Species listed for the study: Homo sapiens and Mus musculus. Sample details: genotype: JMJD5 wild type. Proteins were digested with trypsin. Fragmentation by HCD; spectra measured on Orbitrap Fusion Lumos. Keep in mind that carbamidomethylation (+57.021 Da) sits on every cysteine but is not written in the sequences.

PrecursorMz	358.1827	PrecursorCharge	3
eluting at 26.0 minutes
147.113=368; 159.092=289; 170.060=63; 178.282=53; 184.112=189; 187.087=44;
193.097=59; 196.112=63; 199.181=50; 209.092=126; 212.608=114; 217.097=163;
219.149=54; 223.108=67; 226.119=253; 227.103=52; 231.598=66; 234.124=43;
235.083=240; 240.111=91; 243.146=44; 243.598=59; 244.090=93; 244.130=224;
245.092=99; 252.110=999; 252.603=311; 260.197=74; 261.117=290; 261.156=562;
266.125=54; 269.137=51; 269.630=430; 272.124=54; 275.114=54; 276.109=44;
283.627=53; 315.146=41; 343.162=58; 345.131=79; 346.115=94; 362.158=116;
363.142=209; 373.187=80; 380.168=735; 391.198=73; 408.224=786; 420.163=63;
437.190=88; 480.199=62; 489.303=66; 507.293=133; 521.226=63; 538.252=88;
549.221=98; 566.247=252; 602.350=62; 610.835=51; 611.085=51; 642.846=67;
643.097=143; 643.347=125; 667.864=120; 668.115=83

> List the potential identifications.
NHQWVFNK 99%

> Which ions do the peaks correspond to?
147.113 y1, 261.156 y2, 408.224 y3, 507.293 y4, 252.110 b2, 380.168 b3, 566.247 b4, 283.627 b4(2+), 243.146 y2-18, 244.130 y2-17, 391.198 y3-17, 235.083 b2-17, 362.158 b3-18, 363.142 b3-17, 549.221 b4-17, 275.114 b4-17(2+), 538.252 a4, 266.125 HQ internal, 315.146 QW internal, 159.092 immonium W

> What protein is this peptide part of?
DNA repair and recombination protein RAD54B (RAD54B, Q9Y620, Homo sapiens), residues 271 to 278.

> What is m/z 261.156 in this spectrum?
Assignment for m/z 261.156: y2, i.e. the last 2 residues (NK), charge 1+.

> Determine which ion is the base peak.
For m/z 252.110, the assignment is b2: the first 2 residues (NH), charge 1+.